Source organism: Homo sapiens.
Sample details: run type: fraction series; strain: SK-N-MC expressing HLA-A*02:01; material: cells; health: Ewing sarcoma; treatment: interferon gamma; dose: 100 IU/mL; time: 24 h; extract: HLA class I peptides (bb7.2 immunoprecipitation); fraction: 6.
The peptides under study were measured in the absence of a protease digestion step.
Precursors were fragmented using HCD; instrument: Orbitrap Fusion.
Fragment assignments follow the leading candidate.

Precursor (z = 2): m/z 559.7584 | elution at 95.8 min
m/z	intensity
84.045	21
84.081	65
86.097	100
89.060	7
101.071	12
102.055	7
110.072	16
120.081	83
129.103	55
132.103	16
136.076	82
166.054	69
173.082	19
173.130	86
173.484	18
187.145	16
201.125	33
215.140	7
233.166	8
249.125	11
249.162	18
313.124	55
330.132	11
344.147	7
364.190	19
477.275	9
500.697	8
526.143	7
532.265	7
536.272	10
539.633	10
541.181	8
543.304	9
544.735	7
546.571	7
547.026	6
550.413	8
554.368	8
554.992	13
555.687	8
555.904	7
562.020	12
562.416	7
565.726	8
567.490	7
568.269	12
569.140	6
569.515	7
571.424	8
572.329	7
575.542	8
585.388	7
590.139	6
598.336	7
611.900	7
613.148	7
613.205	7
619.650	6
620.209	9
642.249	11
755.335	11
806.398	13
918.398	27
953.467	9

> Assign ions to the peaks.
86.097 immonium L/I, 102.055 y1-CH4SO, 120.081 immonium F, 136.076 immonium Y, 166.054 y1, 173.130 a2, 201.125 b2, 249.125 y2-CH4SO, 313.124 y2, 330.132 internal DDV, 344.147 internal IDD, 364.190 b3, 477.275 b4, 642.249 y5, 755.335 y6, 806.398 b7, 918.398 y7, 953.467 b8

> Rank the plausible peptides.
SLYIDDVFM(ox) (0.99)